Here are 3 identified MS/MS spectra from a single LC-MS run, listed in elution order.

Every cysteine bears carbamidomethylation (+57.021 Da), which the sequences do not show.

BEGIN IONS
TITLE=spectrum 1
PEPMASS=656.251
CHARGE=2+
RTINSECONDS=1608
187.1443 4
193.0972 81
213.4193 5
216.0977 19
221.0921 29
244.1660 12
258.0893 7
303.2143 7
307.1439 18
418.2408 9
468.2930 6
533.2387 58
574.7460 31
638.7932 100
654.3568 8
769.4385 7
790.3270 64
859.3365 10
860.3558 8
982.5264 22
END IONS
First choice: GYEGDPCPECK (0.90)
Monoisotopic mass: 1310.4907 Da
From protein: Vitamin B12-dependent ribonucleotide reductase (nrdJ, A0A0K2GCN6)
Protein positions: 1143-1153
Measured neutral mass: 1310.487 Da
Interpreted peaks:
307.1439 y2
533.2387 y4
790.3270 y6
221.0921 b2
193.0972 a2
258.0893 PC internal

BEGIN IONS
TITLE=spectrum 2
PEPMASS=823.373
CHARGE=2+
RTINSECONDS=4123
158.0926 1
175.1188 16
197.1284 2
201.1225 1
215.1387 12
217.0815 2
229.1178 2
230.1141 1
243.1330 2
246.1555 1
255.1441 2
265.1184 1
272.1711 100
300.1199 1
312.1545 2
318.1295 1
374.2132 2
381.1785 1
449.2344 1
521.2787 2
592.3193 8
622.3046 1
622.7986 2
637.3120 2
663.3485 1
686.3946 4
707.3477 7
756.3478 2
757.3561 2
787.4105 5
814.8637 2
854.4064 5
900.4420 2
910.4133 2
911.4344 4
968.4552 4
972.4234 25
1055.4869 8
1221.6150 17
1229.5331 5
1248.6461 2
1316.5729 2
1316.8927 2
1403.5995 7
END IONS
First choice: EISSCSNFEAFQAR (0.98)
Monoisotopic mass: 1644.7202 Da
From protein: Serine--tRNA ligase (serS, A0ABN7M9H9)
Protein positions: 360-373
Measured neutral mass: 1644.731 Da
Interpreted peaks:
175.1188 y1
246.1555 y2
374.2132 y3
521.2787 y4
592.3193 y5
1229.5331 y10
1316.5729 y11
1403.5995 y12
243.1330 b2
158.0926 y1-NH3
312.1545 b3-H2O
215.1387 a2

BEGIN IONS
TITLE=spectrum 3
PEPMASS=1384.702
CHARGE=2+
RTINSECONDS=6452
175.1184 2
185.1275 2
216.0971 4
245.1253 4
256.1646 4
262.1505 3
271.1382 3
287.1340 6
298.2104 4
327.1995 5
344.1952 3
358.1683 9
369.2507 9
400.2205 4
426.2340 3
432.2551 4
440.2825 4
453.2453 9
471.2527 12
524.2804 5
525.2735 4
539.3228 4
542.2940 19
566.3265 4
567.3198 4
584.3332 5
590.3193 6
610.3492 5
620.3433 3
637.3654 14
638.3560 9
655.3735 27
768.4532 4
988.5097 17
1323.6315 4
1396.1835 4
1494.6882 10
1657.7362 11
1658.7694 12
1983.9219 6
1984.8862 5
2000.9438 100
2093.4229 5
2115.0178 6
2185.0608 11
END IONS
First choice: LAISQAAIPFVYGNYGDQNGVASGLSR (0.99)
Monoisotopic mass: 2767.3929 Da
Measured neutral mass: 2767.389 Da
Interpreted peaks:
175.1184 y1
262.1505 y2
432.2551 y4
590.3193 y6
988.5097 y10
1323.6315 y13
1494.6882 y15
1657.7362 y16
2000.9438 y19
2185.0608 y21
185.1275 b2
298.2104 b3
584.3332 b6
655.3735 b7
768.4532 b8
245.1253 y2-NH3
1983.9219 y19-NH3
566.3265 b6-H2O
567.3198 b6-NH3
637.3654 b7-H2O
638.3560 b7-NH3
216.0971 SQ internal
256.1646 AAI internal
271.1382 QAA internal
287.1340 SQA internal
344.1952 PFV internal
358.1683 SQAA internal

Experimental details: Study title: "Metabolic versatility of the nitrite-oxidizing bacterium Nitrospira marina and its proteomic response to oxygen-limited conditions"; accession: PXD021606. The specimen is from Nitrospira marina Nb-295. The sample: strain: Nb-295; material: cells. The proteins were cleaved with trypsin. Spectrometer: Q Exactive.